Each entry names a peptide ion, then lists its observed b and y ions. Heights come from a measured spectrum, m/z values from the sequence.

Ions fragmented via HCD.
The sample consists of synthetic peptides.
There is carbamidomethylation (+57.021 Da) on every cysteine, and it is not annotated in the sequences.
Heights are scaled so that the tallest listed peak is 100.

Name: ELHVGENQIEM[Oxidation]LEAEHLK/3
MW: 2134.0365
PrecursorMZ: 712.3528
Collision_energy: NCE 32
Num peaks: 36
147.113 18 y1
243.134 12 b2
260.197 13 y2
380.193 51 b3
390.188 14 b7 2+
397.256 29 y3
420.235 4 y7 2+
454.217 37 b8 2+
479.261 27 b4
493.752 11 y8 2+
510.759 5 b9 2+
526.298 17 y4
536.283 6 b5
558.274 7 y9 2+
575.280 7 b10 2+
597.336 44 y5
614.816 3 y10 2+
648.798 6 b11 2+
665.325 27 b6
705.340 2 b12 2+
726.378 61 y6
735.867 2 y12 2+
779.368 32 b7
828.898 5 y14 2+
839.462 49 y7
878.433 5 y15 2+
907.427 100 b8
938.431 1 b16 2+
946.962 3 y16 2+
986.498 39 y8
1003.504 8 y17 2+
1020.511 20 b9
1115.540 50 y9
1149.553 14 b10
1228.624 7 y10
1296.589 5 b11

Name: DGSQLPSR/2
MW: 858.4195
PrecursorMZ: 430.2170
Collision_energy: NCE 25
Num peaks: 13
173.056 8 b2
175.119 5 y1
260.088 6 b3
262.151 3 y2
300.677 3 y5 2+
344.193 7 y6 2+
359.204 100 y3
388.146 9 b4
472.288 46 y4
501.230 8 b5
600.346 17 y5
687.378 7 y6
744.400 5 y7

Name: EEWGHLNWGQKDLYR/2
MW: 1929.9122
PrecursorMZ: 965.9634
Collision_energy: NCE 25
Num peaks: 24
175.119 17 y1
338.182 8 y2
451.266 45 y3
566.293 14 y4
639.252 25 b5
694.388 12 y5
715.370 33 y11 2+
743.881 40 y12 2+
752.336 27 b6
836.921 100 y13 2+
866.379 22 b7
879.468 39 y7
901.442 17 y14 2+
1052.458 15 b8
1065.548 32 y8
1109.480 4 b9
1179.591 68 y9
1292.675 33 y10
1365.633 6 b11
1429.734 6 y11
1480.660 11 b12
1486.755 8 y12
1593.745 4 b13
1756.808 9 b14

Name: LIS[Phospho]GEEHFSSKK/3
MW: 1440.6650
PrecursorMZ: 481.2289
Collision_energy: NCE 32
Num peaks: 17
147.113 100 y1
227.175 26 b2
275.208 16 y2
298.674 2 y5 2+
362.240 11 y3
367.203 17 y6 2+
394.174 5 b3
431.725 33 y7 2+
449.272 40 y4
496.246 5 y8 2+
524.757 36 y9 2+
596.340 47 y5
608.256 37 y10 2+
733.399 27 y6
862.442 26 y7
991.484 3 y8
1048.506 4 y9